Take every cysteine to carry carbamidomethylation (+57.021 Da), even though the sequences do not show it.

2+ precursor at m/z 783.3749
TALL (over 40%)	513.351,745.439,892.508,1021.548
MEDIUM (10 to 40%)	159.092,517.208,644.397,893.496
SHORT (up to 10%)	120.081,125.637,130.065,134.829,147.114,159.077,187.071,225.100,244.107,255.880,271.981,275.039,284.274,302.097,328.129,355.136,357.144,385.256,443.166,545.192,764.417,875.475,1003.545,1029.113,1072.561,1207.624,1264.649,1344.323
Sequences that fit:
1. GEDGWEFTMPLRK | 0.99
Chemical formula: C70H104N18O21S; Matched intensity: 76%; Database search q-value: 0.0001; Protein: Oxysterol-binding protein (LOC113505356, A0A7E5WUH5); Protein's organism: Trichoplusia ni
Explained peaks:
120.081,imm(F)
147.114,y1
159.077,a2
159.092,imm(W)
187.071,b2
244.107,internal GW
302.097,b3
513.351,y4
545.192,b5
644.397,y5
745.439,y6
875.475,y7-17
892.508,y7
1003.545,y8-18
1021.548,y8
1207.624,y9
1264.649,y10

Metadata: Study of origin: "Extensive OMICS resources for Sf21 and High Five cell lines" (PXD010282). Organisms in this study: Spodoptera frugiperda and Trichoplusia ni. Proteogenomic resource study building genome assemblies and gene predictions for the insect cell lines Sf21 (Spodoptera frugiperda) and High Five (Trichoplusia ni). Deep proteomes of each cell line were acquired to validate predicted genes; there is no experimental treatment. Digestion enzyme: trypsin. Multiply charged fragments may be listed at their singly charged m/z, since the data were charge-deconvoluted.